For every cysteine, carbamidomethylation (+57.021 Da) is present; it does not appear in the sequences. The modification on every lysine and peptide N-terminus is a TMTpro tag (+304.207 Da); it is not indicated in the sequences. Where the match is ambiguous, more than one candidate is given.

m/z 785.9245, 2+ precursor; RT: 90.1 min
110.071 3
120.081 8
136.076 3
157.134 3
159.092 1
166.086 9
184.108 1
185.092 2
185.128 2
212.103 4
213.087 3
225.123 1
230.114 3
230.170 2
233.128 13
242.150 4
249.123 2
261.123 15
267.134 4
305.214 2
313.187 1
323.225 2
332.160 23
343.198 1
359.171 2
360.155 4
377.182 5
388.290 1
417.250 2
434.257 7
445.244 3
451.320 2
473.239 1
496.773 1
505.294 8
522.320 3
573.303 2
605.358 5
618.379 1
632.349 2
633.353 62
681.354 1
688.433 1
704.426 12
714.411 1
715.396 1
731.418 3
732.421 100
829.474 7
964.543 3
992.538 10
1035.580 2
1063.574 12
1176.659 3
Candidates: {"EAQVPYALQTF": "99%"}
Mass error: -1.2 ppm
Intensity explained: 89%
Bond coverage: 10 of 10
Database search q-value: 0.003
Taxon: Rattus norvegicus
Observed mass: 1569.834 Da
Cleavage: one end was not made by the enzyme
Order taken from the database: none
Peak assignments: {"F immonium": 120.08, "Y immonium": 136.08, "int AL-CO": 157.13, "y1": 166.09, "int AL": 185.13, "int QT-H2O": 212.10, "int QT": 230.11, "int PY-CO": 233.13, "int LQ": 242.15, "y2-H2O": 249.12, "int PY": 261.12, "y2": 267.13, "tag ion": 305.21, "int ALQ": 313.19, "int PYA": 332.16, "int LQT": 343.20, "y3-H2O": 377.18, "b1": 434.26, "int PYAL": 445.24, "b2": 505.29, "int PYALQ": 573.30, "a3": 605.36, "b3": 633.35, "a4": 704.43, "b4-H2O": 714.41, "b4-NH3": 715.40, "b4": 732.42, "b5": 829.47, "a6": 964.54, "b6": 992.54, "a7": 1035.58, "b7": 1063.57, "b8": 1176.66}

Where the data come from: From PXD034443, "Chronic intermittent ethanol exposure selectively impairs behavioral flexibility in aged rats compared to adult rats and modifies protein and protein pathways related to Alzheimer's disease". Organism: Rattus norvegicus. Recorded for this sample: material: hippocampus; time: young adult (8 weeks old at start); tmt mix: ethanol gavage and water gavage rats; fraction: 22. Proteins were cut into peptides with trypsin. Data acquired on Q Exactive HF.